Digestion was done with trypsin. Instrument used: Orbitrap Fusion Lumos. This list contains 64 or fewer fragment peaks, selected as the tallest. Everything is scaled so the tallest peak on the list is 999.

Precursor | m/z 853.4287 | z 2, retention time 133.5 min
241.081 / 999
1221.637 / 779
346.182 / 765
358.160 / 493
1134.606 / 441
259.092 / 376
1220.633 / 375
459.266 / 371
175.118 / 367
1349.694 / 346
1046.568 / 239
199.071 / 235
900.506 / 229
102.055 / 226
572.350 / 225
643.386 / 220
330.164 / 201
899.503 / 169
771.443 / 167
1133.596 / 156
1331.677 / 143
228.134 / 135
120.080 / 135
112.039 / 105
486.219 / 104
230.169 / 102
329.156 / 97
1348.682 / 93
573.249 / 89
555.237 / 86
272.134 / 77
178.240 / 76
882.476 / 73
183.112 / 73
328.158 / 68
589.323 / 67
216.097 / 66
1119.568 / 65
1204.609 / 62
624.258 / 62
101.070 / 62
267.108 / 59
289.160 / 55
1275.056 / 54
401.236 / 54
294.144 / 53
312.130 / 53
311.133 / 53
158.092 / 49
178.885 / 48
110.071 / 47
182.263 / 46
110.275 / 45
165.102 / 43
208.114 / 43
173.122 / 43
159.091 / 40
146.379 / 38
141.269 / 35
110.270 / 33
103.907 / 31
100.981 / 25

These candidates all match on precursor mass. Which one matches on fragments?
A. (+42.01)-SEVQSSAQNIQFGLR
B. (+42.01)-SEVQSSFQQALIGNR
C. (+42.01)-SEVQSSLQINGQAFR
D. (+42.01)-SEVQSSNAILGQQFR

Answer: B, (+42.01)-SEVQSSFQQALIGNR.

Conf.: high, 99%
Assignments:
| m/z | ion |
|---|---|
| 175.118 | y1 +R |
| 289.160 | y2 +N |
| 346.182 | y3 +G |
| 459.266 | y4 +I |
| 572.350 | y5 +L |
| 643.386 | y6 +A |
| 771.443 | y7 +Q |
| 899.503 | y8 +Q |
| 1046.568 | y9 +F |
| 1133.596 | y10 +S |
| 1220.633 | y11 +S |
| 1348.682 | y12 +Q |
| 259.092 | b2 +(+42.01)-SE |
| 358.160 | b3 +V |
| 486.219 | b4 +Q |
| 573.249 | b5 +S |
| 158.092 | y1-NH3 |
| 272.134 | y2-NH3 |
| 329.156 | y3-NH3 |
| 882.476 | y8-NH3 |
| 1331.677 | y12-NH3 |
| 241.081 | b2-H2O |
| 555.237 | b5-H2O |
| 102.055 | a1 |
| 330.164 | a3 |
| 216.097 | internal QS |
| 228.134 | internal VQ |
| 328.158 | internal QQA |
| 101.070 | immonium Q |
| 120.080 | immonium F |